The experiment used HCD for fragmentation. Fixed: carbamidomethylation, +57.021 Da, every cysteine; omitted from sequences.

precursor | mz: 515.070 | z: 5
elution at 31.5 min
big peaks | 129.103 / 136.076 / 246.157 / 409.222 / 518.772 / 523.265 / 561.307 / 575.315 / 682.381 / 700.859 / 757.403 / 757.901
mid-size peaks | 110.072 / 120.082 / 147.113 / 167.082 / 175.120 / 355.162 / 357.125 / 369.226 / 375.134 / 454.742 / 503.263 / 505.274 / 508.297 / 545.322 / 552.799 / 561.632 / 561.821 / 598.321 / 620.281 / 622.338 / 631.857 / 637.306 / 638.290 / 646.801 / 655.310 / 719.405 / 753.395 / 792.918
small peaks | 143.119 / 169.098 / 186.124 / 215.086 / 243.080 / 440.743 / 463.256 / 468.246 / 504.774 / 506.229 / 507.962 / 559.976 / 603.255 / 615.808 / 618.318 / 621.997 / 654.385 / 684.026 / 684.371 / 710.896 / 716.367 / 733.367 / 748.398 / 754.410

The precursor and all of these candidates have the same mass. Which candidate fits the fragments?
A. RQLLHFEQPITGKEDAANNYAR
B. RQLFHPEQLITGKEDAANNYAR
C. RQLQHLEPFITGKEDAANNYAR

B, sequence RQLFHPEQLITGKEDAANNYAR.

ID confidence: 99%
Annotated peaks: 518.772 is b8^2+, 575.315 is b9^2+, 682.381 is b5, 246.157 is y2, 136.076 is imm. Y, 409.222 is y3, 523.265 is y4, 454.742 is b7^2+, 175.120 is y1, 637.306 is y5, 355.162 is internal-PEQ, 120.082 is imm. F, 620.281 is y5-17, 598.321 is b15^3+, 631.857 is b10^2+, 646.801 is y12-17^2+, 110.072 is imm. H, 655.310 is y12^2+, 545.322 is b4, 468.246 is internal-PEQL, 710.896 is b12^2+, 559.976 is b14^3+, 186.124 is internal-GK, 621.997 is b16^3+, 654.385 is a5